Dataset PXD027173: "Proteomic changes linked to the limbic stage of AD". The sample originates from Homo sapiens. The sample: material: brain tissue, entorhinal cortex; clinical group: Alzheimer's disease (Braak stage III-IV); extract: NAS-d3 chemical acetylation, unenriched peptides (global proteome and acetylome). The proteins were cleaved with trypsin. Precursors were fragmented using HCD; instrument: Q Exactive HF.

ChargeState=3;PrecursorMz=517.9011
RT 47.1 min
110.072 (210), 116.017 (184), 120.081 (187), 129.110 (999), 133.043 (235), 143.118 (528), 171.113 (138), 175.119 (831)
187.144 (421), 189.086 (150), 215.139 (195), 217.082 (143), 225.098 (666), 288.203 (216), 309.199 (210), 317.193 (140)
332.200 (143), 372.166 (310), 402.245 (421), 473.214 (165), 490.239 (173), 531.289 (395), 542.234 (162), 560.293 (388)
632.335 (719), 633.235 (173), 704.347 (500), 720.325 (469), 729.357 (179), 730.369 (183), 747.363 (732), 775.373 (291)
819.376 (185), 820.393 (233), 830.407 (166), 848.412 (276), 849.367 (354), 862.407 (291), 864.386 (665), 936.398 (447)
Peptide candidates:
* SHFTC[Carbamidomethyl]ATDTENIR: very strong, 99%
Modified residues: carbamidomethylation on C5
Chemical formula: C63H98N20O24S
Theoretical neutral mass: 1550.6784 Da
Intensity explained: 45%
Backbone bonds with an ion: 10 of 12
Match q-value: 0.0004
Order not shown by the fragments: S1-H2, C5-A6
Assignments:
175.12: y1+
288.20: y2+
402.25: y3+
531.29: y4+
632.34: y5+
747.36: y6+
848.41: y7+
225.10: b2+
372.17: b3+
473.21: b4+
729.36: y6-H2O+
830.41: y7-H2O+
189.09: int TD-CO
217.08: int TD
110.07: imm H
120.08: imm F
133.04: imm C(cam)